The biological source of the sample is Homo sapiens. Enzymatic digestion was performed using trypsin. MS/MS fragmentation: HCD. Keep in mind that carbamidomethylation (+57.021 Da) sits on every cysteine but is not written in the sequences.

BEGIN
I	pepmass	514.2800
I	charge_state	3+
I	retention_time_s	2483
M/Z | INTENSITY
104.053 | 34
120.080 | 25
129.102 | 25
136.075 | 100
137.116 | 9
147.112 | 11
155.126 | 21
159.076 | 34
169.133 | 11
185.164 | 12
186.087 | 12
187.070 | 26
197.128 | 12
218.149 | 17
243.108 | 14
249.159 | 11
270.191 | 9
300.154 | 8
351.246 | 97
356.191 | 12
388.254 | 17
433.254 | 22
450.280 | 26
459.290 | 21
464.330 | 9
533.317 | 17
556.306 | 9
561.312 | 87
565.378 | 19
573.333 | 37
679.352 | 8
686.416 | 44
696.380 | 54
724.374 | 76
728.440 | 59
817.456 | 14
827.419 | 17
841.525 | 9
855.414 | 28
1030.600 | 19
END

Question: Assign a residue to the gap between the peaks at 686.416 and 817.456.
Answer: The step is 131.040; methionine (M) has residue mass 131.040 and matches it.

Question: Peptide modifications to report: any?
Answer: Negative.

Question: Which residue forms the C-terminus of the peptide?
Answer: K, lysine.

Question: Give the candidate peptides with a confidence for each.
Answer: {"RLYQYMLNAGLAK": "99%"}

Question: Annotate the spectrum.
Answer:
  147.112 y1
  218.149 y2
  388.254 y4
  459.290 y5
  573.333 y6
  686.416 y7
  817.456 y8
  270.191 b2
  433.254 b3
  561.312 b4
  724.374 b5
  855.414 b6
  129.102 y1-H2O
  556.306 y6-NH3
  533.317 a4
  696.380 a5
  827.419 a6
  186.087 internal NA
  243.108 internal NAG
  356.191 internal LNAG
  104.053 Imm-M
  136.075 Imm-Y